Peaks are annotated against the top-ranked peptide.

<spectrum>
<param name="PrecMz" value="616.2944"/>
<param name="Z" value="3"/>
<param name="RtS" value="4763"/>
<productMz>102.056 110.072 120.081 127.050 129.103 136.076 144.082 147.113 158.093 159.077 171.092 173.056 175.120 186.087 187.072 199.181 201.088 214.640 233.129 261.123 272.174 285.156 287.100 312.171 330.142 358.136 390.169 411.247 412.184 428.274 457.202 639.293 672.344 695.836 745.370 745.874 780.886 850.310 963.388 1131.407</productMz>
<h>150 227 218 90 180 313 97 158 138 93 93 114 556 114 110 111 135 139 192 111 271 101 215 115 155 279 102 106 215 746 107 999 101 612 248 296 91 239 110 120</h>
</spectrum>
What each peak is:
  639.29 y10++
  428.27 y3+
  695.84 y11++
  175.12 y1+
  136.08 immonium Y
  745.87 y12++ iso1
  358.14 b4+
  745.37 y12++
  287.10 b3+
  233.13 int PY-CO
  330.14 a4+
  102.06 immonium E
  214.64 y3++
  158.09 y1-NH3+
  186.09 int NA
  173.06 b2+
  261.12 int PY
  457.20 b5+
  411.25 y3-NH3+
  390.17 int PYE
  672.34 y5+
  285.16 int NAV
  780.89 y13++
Leading candidate: GDNAVIPYETDEDPRR [very strong, 99%]
Modified residues: none; Formula: C77H119N23O30; Precursor mass error: +6.5 ppm; Intensity explained: 70%; Backbone bonds with an ion: 8 of 15; From protein: Rho GTPase-activating protein 35 (ARHGAP35, Q9NRY4); Observed mass: 1845.861 Da

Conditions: The sample analysed here came from Homo sapiens. Conditions of this sample: method: Q Exactive, LC-MS/MS. enzyme=trypsin. Ion dissociation was performed by HCD.